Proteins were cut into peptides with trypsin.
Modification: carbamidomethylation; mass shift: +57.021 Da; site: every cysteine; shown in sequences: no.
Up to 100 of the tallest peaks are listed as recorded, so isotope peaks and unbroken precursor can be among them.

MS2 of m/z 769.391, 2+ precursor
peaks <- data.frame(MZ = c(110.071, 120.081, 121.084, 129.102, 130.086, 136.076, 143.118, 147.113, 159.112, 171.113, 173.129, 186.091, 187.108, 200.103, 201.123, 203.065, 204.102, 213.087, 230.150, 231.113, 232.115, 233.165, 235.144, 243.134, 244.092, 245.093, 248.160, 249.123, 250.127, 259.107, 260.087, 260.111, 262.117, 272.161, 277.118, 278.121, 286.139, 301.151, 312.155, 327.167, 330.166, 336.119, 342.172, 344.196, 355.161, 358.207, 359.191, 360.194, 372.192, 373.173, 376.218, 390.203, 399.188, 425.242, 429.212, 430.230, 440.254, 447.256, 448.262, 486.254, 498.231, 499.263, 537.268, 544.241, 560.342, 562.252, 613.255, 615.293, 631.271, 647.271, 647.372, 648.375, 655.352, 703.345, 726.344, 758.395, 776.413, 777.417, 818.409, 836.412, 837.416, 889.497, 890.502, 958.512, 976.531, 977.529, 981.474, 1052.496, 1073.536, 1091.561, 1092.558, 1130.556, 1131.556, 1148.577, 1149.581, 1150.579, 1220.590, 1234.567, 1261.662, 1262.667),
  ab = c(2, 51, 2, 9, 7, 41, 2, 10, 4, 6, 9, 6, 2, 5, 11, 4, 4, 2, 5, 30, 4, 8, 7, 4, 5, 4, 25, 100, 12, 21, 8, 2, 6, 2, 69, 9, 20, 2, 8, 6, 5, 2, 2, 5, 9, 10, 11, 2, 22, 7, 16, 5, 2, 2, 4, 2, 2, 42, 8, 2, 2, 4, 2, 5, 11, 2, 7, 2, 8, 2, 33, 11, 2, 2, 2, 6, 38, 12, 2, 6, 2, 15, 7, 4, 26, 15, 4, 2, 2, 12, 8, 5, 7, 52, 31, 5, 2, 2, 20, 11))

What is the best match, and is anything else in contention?
- EFLGDSLESIAQTK [very high]

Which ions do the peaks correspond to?
- 249.123: a2
- 277.118: b2
- 1148.577: y11
- 120.081: imm F
- 447.256: y4
- 776.413: y7
- 647.372: y6
- 1149.581: y11 isotope
- 976.531: y9
- 248.160: y2
- 372.192: b3-H2O
- 259.107: b2-H2O
- 1261.662: y12
- 286.139: int. LGD
- 376.218: y3
- 977.529: y9 isotope
- 889.497: y8
- 1091.561: y10
- 250.127: a2 isotope
- 777.417: y7 isotope
- 648.375: y6 isotope
- 1262.667: y12 isotope
- 560.342: y5
- 201.123: int. SL
- 359.191: y3-NH3
- 147.113: y1
- 358.207: y3-H2O
- 278.121: b2 isotope
- 129.102: y1-H2O
- 173.129: int. SL-CO
- 312.155: int. SLE-H2O
- 448.262: y4 isotope
- 1092.558: y10 isotope
- 631.271: b6-H2O
- 260.087: int. GDS
- 1131.556: y11-NH3
- 890.502: y8 isotope
- 130.086: y1-NH3
- 373.173: int. LGDS
- 171.113: int. LG
- 330.166: int. SLE
- 544.241: b5-H2O
- 200.103: int. AQ
- 1150.579: y11 2nd isotope
- 230.150: y2-H2O
- 390.203: b3
- 429.212: b4-H2O
- 203.065: int. DS
- 958.512: y9-H2O
- 243.134: int. LE
- 143.118: int. LG-CO
- 260.111: b2-H2O isotope
- 272.161: int. SIA
- 301.151: int. AQT
- 562.252: b5
- 430.230: y4-NH3
- 360.194: y3-NH3 isotope
- 121.084: imm F isotope

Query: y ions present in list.
y1, y2, y3, y4, y5, y6, y7, y8, y9, y10, y11 and y12.